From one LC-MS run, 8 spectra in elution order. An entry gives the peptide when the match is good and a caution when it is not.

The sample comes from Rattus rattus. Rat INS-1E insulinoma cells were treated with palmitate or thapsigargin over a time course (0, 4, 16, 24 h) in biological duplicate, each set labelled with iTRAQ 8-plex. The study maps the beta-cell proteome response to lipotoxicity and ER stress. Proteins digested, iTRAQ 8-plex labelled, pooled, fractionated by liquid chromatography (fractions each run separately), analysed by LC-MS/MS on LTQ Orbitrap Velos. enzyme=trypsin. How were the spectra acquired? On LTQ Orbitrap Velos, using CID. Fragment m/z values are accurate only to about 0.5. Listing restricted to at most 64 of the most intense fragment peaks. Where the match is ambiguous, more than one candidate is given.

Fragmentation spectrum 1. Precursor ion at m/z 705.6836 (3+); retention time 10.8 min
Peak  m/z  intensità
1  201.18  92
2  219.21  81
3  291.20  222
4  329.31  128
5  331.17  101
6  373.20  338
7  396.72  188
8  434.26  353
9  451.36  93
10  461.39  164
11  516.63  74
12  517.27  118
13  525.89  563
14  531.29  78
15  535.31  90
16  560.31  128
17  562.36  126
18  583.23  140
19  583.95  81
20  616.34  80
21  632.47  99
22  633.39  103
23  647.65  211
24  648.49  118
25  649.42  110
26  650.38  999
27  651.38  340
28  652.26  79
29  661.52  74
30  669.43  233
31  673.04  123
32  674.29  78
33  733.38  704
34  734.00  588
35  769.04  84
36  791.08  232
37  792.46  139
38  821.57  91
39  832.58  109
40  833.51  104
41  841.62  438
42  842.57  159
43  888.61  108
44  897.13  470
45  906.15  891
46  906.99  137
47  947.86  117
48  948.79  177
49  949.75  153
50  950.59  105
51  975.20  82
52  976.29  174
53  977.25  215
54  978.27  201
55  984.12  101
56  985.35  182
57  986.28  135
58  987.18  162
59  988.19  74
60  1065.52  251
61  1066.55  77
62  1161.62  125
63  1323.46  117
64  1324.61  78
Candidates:
1. [iTRAQ8plex]-ETN[Deamidated]GNEDEEGRQK[iTRAQ8plex] 95%
Calculated mass: 2114.0337 Da
Interpreted peaks:
| m/z | ion |
|---|---|
| 451.36 | y(1) |
| 792.46 | y(4) |
| 461.39 | y(5)^2 |
| 525.89 | y(6)^2 |
| 583.23 | y(7)^2 |
| 733.38 | y(10)^2 |
| 791.08 | y(11)^2 |
| 841.62 | y(12)^2 |
| 434.26 | b(1) |
| 535.31 | b(2) |
| 650.38 | b(3) |
| 821.57 | b(5) |
| 1065.52 | b(7) |
| 1323.46 | b(9) |
| 769.04 | b(11)^2 |
| 562.36 | y(2)-NH3 |
| 516.63 | y(6)-H2O^2 |
| 633.39 | b(3)-NH3 |
| 651.38 | b(3) iso1 |
| 1066.55 | b(7) iso1 |
| 1324.61 | b(9) iso1 |

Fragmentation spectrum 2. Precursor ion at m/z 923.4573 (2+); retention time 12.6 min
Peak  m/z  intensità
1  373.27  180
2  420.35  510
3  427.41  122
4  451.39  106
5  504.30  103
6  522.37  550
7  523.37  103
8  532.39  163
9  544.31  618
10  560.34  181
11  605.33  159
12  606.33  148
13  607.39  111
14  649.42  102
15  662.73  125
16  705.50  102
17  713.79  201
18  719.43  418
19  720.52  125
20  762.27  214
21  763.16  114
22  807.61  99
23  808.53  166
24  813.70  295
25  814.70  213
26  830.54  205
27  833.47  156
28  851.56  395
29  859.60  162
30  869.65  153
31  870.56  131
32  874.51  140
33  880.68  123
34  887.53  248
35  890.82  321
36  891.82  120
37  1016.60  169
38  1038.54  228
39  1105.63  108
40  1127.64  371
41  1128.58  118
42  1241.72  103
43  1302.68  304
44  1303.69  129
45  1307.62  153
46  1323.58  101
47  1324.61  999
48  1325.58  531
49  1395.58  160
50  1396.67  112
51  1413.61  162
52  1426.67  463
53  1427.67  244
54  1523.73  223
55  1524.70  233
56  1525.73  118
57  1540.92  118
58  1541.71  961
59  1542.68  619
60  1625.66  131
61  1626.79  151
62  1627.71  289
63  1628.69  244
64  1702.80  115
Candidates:
1. [iTRAQ8plex]-DANNPAENGDAK[iTRAQ8plex] with a sodium ion in place of a proton (+21.982 Da); the site is not settled 90%
Interpreted peaks:
| m/z | ion |
|---|---|
| 451.39 | y(1) |
| 522.37 | y(2) |
| 808.53 | y(5) |
| 1127.64 | y(8) |
| 1241.72 | y(9) |
| 1426.67 | y(11) |
| 420.35 | b(1) |
| 605.33 | b(3) |
| 719.43 | b(4) |
| 887.53 | b(6) |
| 1038.54 | b(7) |
| 1324.61 | b(10) |
| 1395.58 | b(11) |
| 504.30 | y(2)-H2O |
| 1307.62 | b(10)-NH3 |
| 523.37 | y(2) iso1 |
| 720.52 | b(4) iso1 |
| 1128.58 | y(8) iso1 |
| 1325.58 | b(10) iso1 |
| 1396.67 | b(11) iso1 |
| 1427.67 | y(11) iso1 |

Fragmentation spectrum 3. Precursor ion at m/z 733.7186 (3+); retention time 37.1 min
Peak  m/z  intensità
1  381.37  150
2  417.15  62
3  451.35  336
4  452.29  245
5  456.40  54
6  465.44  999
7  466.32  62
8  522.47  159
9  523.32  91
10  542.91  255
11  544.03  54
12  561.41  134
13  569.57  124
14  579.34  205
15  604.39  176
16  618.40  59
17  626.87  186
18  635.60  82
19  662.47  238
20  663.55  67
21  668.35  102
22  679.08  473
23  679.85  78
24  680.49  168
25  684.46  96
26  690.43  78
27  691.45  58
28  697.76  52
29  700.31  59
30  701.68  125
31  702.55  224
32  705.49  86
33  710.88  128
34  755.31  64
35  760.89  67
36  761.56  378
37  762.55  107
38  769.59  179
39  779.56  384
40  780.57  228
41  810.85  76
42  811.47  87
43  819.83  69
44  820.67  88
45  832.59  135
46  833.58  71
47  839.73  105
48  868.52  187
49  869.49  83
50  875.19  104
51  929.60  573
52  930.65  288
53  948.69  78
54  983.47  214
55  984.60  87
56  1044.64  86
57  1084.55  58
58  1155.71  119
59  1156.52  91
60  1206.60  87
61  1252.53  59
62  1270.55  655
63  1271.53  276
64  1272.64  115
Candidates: unknown

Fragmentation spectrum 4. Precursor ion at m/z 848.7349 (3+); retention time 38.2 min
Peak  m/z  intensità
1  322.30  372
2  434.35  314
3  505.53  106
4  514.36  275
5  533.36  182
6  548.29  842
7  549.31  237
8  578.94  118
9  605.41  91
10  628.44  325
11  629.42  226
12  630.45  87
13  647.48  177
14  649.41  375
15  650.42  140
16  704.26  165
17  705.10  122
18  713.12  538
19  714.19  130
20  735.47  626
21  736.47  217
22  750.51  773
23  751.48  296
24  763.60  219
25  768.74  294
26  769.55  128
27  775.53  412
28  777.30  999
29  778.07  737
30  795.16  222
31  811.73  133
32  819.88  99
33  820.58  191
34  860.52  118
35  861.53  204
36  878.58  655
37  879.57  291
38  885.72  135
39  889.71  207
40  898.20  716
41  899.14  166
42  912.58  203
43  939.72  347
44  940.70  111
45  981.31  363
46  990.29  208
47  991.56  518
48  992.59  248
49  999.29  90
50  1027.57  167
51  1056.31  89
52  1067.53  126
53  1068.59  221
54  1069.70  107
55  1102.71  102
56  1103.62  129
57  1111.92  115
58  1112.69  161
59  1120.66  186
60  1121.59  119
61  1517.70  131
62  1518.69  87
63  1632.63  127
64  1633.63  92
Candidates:
1. [iTRAQ8plex]-EVNQHDED[Dehydrated]GNELQTTPEFR 65%
2. [iTRAQ8plex]-EVNQHDE[Dehydrated]DGNELQTTPEFR 20%
3. another sequence or form 15%
Interpreted peaks, assuming the first:
| m/z | ion |
|---|---|
| 322.30 | y(2) |
| 548.29 | y(4) |
| 649.41 | y(5) |
| 750.51 | y(6) |
| 878.58 | y(7) |
| 991.56 | y(8) |
| 1120.66 | y(9) |
| 1517.70 | y(13) |
| 885.72 | y(15)^2 |
| 1056.31 | y(18)^2 |
| 434.35 | b(1) |
| 533.36 | b(2) |
| 647.48 | b(3) |
| 775.53 | b(4) |
| 912.58 | b(5) |
| 1027.57 | b(6) |
| 514.36 | b(6)^2 |
| 578.94 | b(7)^2 |
| 713.12 | b(10)^2 |
| 777.30 | b(11)^2 |
| 898.20 | b(13)^2 |
| 999.29 | b(15)^2 |
| 860.52 | y(7)-H2O |
| 861.53 | y(7)-NH3 |
| 939.72 | b(14)-H2O^2 |
| 990.29 | b(15)-H2O^2 |
| 549.31 | y(4) iso1 |
| 650.42 | y(5) iso1 |
| 751.48 | y(6) iso1 |
| 879.57 | y(7) iso1 |
| 992.59 | y(8) iso1 |
| 1121.59 | y(9) iso1 |
| 1518.69 | y(13) iso1 |

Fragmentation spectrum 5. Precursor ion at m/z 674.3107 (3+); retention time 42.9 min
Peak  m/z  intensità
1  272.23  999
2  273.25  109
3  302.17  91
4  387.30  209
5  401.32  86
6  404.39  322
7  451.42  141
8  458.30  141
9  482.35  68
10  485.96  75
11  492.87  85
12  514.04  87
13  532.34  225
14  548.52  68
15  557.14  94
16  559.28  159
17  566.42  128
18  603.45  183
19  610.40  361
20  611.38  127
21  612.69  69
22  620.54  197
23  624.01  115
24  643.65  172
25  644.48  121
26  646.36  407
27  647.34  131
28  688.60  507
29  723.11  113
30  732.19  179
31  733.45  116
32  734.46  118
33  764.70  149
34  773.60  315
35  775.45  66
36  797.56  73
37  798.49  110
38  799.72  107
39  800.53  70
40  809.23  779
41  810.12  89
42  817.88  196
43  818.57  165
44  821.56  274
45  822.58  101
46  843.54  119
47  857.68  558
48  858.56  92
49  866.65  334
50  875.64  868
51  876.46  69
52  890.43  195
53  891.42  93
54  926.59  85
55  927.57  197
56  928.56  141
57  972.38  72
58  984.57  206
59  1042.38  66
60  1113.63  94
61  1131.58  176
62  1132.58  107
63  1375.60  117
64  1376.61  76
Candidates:
1. [iTRAQ8plex]-VQAW[Dioxidation]YM[Oxidation]DESTADPR 90%
Calculated mass: 2019.9151 Da
Interpreted peaks:
| m/z | ion |
|---|---|
| 272.23 | y(2) |
| 387.30 | y(3) |
| 458.30 | y(4) |
| 559.28 | y(5) |
| 646.36 | y(6) |
| 775.45 | y(7) |
| 890.43 | y(8) |
| 404.39 | b(1) |
| 532.34 | b(2) |
| 603.45 | b(3) |
| 821.56 | b(4) |
| 984.57 | b(5) |
| 1131.58 | b(6) |
| 624.01 | b(7)^2 |
| 1375.60 | b(8) |
| 688.60 | b(8)^2 |
| 732.19 | b(9)^2 |
| 817.88 | b(11)^2 |
| 875.64 | b(12)^2 |
| 1113.63 | b(6)-H2O |
| 723.11 | b(9)-H2O^2 |
| 773.60 | b(10)-H2O^2 |
| 866.65 | b(12)-H2O^2 |
| 809.23 | y(13)^2 or b(11)-H2O^2 |
| 647.34 | y(6) iso1 |
| 822.58 | b(4) iso1 |
| 891.42 | y(8) iso1 |
| 1132.58 | b(6) iso1 |
| 1376.61 | b(8) iso1 |

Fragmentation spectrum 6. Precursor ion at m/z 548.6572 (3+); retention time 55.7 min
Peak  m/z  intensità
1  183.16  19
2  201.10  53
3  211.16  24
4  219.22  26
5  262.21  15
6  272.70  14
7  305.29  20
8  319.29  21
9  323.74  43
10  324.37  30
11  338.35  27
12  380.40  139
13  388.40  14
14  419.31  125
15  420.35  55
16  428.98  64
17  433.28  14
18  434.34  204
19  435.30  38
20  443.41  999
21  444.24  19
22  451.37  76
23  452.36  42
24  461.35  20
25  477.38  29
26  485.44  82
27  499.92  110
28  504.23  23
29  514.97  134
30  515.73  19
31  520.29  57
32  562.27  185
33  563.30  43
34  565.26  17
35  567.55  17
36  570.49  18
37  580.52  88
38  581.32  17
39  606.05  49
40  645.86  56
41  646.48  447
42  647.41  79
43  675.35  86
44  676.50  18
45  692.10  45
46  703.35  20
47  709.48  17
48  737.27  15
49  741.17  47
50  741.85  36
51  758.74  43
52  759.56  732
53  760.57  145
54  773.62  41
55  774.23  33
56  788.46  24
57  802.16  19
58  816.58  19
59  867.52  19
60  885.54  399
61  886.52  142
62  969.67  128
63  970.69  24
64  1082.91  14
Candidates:
1. [iTRAQ8plex]-ELVIPLIQN[Deamidated]GSR 85%
2. [iTRAQ8plex]-ELVIPLIQ[Deamidated]NGSR 10%
Calculated mass: 1642.9561 Da
Interpreted peaks, assuming the first:
| m/z | ion |
|---|---|
| 319.29 | y(3) |
| 562.27 | y(5) |
| 675.35 | y(6) |
| 338.35 | y(6)^2 |
| 788.46 | y(7) |
| 885.54 | y(8) |
| 443.41 | y(8)^2 |
| 499.92 | y(9)^2 |
| 646.48 | b(3) |
| 759.56 | b(4) |
| 380.40 | b(4)^2 |
| 969.67 | b(6) |
| 485.44 | b(6)^2 |
| 692.10 | b(10)^2 |
| 434.34 | b(1) or y(4) |
| 563.30 | y(5) iso1 |
| 647.41 | b(3) iso1 |
| 676.50 | y(6) iso1 |
| 760.57 | b(4) iso1 |
| 886.52 | y(8) iso1 |
| 970.69 | b(6) iso1 |

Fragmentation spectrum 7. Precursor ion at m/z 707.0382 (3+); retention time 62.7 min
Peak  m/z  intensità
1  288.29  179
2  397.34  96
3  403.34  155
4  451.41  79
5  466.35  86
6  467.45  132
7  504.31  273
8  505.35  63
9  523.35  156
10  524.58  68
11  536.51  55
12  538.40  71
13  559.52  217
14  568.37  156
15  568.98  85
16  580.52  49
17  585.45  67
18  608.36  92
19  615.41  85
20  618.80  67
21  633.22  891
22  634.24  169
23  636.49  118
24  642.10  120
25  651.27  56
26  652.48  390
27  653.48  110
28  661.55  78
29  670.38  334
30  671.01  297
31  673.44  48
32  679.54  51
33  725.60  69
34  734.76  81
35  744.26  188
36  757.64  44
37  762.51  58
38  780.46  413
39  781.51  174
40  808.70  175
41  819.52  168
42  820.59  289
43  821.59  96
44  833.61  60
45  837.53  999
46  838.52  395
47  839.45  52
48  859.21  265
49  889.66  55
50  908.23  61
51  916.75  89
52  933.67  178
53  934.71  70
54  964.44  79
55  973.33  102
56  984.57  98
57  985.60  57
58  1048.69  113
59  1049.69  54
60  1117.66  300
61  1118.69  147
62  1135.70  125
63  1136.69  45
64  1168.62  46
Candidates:
1. [iTRAQ8plex]-AFIP[Oxidation]AIDSFGFETDLR 65%
2. another sequence or form 35%
Interpreted peaks:
| m/z | ion |
|---|---|
| 288.29 | y(2) |
| 403.34 | y(3) |
| 504.31 | y(4) |
| 780.46 | y(6) |
| 837.53 | y(7) |
| 984.57 | y(8) |
| 536.51 | y(9)^2 |
| 523.35 | b(2) |
| 636.49 | b(3) |
| 820.59 | b(5) |
| 933.67 | b(6) |
| 1048.69 | b(7) |
| 1135.70 | b(8) |
| 568.37 | b(8)^2 |
| 642.10 | b(9)^2 |
| 670.38 | b(10)^2 |
| 744.26 | b(11)^2 |
| 808.70 | b(12)^2 |
| 859.21 | b(13)^2 |
| 916.75 | b(14)^2 |
| 973.33 | b(15)^2 |
| 615.41 | y(5)-H2O |
| 762.51 | y(6)-H2O |
| 819.52 | y(7)-H2O |
| 1168.62 | y(10)-H2O |
| 1117.66 | b(8)-H2O |
| 559.52 | b(8)-H2O^2 |
| 661.55 | b(10)-H2O^2 |
| 633.22 | b(9)-H2O^2 or y(5) |
| 781.51 | y(6) iso1 |
| 821.59 | b(5) iso1 |
| 838.52 | y(7) iso1 |
| 934.71 | b(6) iso1 |
| 985.60 | y(8) iso1 |
| 1049.69 | b(7) iso1 |
| 1118.69 | b(8)-H2O iso1 |
| 1136.69 | b(8) iso1 |

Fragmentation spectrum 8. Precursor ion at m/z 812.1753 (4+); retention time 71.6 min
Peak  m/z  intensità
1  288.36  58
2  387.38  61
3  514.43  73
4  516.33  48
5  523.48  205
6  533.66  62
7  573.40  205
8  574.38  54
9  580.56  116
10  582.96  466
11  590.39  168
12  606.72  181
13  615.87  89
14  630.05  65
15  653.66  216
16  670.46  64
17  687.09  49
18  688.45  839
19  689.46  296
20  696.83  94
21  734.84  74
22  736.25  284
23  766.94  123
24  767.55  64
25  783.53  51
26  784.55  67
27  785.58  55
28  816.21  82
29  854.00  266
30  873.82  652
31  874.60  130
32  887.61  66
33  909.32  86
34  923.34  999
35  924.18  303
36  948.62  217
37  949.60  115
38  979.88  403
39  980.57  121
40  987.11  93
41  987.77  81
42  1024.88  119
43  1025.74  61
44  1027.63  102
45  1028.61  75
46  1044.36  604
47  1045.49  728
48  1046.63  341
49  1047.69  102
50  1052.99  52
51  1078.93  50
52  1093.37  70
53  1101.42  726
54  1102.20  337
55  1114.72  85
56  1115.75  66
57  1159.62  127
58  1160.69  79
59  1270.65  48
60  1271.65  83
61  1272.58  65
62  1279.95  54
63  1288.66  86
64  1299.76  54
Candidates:
1. [iTRAQ8plex]-LGDPAEYAHLVQM[Oxidation]VIENPFLN[Deamidated]GEVIR 90%
Calculated mass: 3244.6745 Da
Interpreted peaks:
| m/z | ion |
|---|---|
| 288.36 | y(2) |
| 387.38 | y(3) |
| 516.33 | y(4) |
| 573.40 | y(5) |
| 688.45 | y(6) |
| 948.62 | y(8) |
| 1045.49 | y(9) |
| 523.48 | y(9)^2 |
| 1159.62 | y(10) |
| 580.56 | y(10)^2 |
| 1288.66 | y(11) |
| 854.00 | y(22)^3 |
| 590.39 | b(3) |
| 887.61 | b(6) |
| 630.05 | b(9)^2 |
| 736.25 | b(11)^2 |
| 873.82 | b(13)^2 |
| 923.34 | b(14)^2 |
| 979.88 | b(15)^2 |
| 1044.36 | b(16)^2 |
| 1101.42 | b(17)^2 |
| 1279.95 | b(20)^2 |
| 783.53 | y(7)-H2O |
| 784.55 | y(7)-NH3 |
| 1027.63 | y(9)-H2O |
| 574.38 | y(5) iso1 |
| 689.46 | y(6) iso1 |
| 949.60 | y(8) iso1 |
| 1046.63 | y(9) iso1 |
| 1160.69 | y(10) iso1 |